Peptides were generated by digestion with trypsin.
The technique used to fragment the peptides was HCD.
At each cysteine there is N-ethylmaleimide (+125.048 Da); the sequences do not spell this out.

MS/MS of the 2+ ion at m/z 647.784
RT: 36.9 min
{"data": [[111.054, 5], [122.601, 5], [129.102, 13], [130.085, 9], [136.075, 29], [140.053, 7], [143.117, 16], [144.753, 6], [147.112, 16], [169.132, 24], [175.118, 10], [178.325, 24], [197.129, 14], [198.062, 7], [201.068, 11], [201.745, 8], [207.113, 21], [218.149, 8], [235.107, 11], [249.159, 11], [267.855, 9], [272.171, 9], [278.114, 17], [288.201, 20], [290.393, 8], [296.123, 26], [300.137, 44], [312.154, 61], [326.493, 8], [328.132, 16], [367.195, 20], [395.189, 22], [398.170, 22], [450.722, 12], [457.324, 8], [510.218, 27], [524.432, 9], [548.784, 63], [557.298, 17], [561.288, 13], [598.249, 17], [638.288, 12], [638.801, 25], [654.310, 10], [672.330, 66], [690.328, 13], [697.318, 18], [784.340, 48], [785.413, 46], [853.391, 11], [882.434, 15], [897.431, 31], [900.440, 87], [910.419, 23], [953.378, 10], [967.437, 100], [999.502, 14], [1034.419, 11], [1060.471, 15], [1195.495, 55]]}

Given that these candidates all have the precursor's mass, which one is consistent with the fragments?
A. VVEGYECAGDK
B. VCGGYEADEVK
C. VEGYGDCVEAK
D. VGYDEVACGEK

Option B: VCGGYEADEVK.

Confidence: confident
Labelled peaks:
147.112 → y1
561.288 → y5
690.328 → y6
853.391 → y7
910.419 → y8
967.437 → y9
1195.495 → y10
598.249 → y10(2+)
328.132 → b2
129.102 → y1-H2O
130.085 → y1-NH3
300.137 → a2
278.114 → GGY internal
136.075 → Y immonium